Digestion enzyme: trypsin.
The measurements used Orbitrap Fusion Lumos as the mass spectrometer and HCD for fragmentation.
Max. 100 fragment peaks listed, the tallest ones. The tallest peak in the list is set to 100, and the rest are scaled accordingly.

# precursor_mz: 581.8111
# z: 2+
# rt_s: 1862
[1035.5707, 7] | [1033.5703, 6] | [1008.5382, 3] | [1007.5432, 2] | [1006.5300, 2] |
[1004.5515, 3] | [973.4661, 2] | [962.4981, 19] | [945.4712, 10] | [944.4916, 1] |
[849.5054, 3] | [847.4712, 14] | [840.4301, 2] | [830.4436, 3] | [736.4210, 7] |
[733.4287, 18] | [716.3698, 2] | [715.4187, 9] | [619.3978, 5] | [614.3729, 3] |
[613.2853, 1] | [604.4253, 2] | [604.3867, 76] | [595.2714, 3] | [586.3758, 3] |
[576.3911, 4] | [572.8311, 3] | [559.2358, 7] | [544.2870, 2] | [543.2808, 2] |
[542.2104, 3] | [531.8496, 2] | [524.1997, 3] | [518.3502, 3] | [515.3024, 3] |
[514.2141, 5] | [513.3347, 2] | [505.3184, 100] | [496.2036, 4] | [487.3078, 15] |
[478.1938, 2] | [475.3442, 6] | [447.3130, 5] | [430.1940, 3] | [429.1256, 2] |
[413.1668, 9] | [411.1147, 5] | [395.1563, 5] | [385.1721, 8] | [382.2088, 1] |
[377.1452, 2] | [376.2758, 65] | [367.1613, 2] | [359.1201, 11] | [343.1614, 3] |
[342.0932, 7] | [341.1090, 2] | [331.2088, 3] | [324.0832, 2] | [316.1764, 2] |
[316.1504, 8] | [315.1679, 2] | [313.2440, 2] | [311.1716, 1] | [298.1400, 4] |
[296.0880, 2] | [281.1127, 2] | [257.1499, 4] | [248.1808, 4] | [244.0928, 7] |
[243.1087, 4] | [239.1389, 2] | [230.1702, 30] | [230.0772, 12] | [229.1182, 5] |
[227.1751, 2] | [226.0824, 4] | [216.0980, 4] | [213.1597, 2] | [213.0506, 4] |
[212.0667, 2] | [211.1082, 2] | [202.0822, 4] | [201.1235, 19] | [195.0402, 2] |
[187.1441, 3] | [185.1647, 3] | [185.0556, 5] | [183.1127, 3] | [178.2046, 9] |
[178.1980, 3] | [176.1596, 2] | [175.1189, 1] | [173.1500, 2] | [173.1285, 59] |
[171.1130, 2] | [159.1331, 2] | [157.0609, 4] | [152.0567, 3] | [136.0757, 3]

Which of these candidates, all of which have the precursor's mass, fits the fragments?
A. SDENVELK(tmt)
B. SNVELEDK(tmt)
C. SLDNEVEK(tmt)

Answer: C
Looking at matched b and y ions, we get 1 for A, 5 for B and 10 for C.

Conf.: 99%
Ions assigned: 173.13 = a2+; 183.11 = b2-H2O+; 201.12 = b2+; 202.08 = int(DN-CO); 216.10 = int(NE-CO); 226.08 = int(NE-H2O); 229.12 = int(LD); 230.08 = int(DN); 230.17 = tag ion; 244.09 = int(NE); 298.14 = b3-H2O+; 316.15 = b3+; 341.11 = int(DNE-H2O); 343.16 = int(LDN); 359.12 = int(DNE); 376.28 = y1+; 413.17 = b4-NH3+; 430.19 = b4+; 487.31 = y2-H2O+; 505.32 = y2+; 542.21 = b5-NH3+; 559.24 = b5+; 586.38 = y3-H2O+; 604.39 = y3+; 715.42 = y4-H2O+; 733.43 = y4+; 830.44 = y5-NH3+; 847.47 = y5+; 944.49 = y6-H2O+; 945.47 = y6-NH3+; 962.50 = y6+